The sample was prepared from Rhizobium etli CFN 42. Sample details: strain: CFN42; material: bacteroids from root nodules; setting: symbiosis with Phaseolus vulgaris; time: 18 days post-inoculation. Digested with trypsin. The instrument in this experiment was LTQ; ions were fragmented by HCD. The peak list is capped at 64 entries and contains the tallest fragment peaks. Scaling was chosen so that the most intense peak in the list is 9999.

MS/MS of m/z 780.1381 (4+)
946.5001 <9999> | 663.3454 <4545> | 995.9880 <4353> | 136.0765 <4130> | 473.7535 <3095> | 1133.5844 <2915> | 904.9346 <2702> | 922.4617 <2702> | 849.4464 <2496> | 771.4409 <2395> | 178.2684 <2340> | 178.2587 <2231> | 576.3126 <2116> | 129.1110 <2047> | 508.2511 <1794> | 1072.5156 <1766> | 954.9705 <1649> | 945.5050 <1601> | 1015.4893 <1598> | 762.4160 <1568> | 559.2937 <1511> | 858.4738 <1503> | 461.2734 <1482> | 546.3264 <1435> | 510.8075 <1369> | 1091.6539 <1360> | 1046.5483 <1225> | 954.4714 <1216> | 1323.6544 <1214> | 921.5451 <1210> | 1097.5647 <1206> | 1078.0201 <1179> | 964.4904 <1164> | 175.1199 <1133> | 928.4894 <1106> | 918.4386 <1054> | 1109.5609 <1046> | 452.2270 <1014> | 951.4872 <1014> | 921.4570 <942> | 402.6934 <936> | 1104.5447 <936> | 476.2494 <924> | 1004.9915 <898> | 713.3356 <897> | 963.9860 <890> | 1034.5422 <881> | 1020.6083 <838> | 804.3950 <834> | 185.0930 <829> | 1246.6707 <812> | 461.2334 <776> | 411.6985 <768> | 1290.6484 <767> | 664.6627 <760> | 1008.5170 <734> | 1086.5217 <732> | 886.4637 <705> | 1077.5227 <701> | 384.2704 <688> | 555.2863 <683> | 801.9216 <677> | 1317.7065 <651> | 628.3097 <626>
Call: TLFHEFGHALHGM(ox)LSNVTYPSVSGTGVSR, probability 90%
Modifications: oxidation on M13; Chemical formula: C138H209N39O42S; Calculated monoisotopic mass: 3116.5138 Da; Matched intensity: 48%; Source protein: Peptidyl-dipeptidase Dcp protein (dcp, Q2K3C4); Location: 475-503; Precursor neutral mass: 3116.523 Da
Assigned peaks:
136.0765  immonium Y
175.1199  y1
185.0930  internal PS
473.7535  y10++
555.2863  y11++
576.3126  y6
628.3097  b5
663.3454  y7
762.4160  y8
804.3950  b14++
849.4464  y9
904.9346  b16++
928.4894  y10-H2O
946.5001  y10
954.4714  b17++
954.9705  b17++ 13C
995.9880  b18-H2O++
1004.9915  b18++
1077.5227  b19-H2O++
1078.0201  b19-NH3++
1086.5217  b19++
1109.5609  y11
1290.6484  b11